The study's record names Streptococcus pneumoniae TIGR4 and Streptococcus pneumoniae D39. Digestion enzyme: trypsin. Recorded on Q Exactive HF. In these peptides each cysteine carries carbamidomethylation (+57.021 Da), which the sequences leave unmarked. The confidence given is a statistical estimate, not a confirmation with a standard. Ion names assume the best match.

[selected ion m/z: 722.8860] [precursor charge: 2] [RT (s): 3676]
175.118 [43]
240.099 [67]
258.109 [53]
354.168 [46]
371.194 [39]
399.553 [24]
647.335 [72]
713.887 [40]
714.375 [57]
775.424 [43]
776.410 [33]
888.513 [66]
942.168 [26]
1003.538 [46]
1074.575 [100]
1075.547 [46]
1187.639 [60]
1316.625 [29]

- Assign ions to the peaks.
  - y1 +R, 175.12
- y5, 647.34
- y6 +K, 775.42
- y7 +L, 888.51
- y8 +D, 1003.54
- y9 +A, 1074.58
- b2 +QE, 258.11
- b3 +I, 371.19
- b2-H2O, 240.10
- b3-NH3, 354.17
- prec-H2O²⁺, 713.89
- prec-NH3²⁺, 714.38

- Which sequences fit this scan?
  QEIADLKEELTR
Certainty: 99%

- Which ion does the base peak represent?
  Peak m/z 1074.575 -> y9: the last 9 residues (ADLKEELTR), charge 1+.

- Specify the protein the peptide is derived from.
  Cell cycle protein GpsB (gpsB, Q04M95, Streptococcus pneumoniae), residues 51 to 62.

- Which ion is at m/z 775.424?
  Peak m/z 775.424 -> y6: the last 6 residues (KEELTR), charge 1+.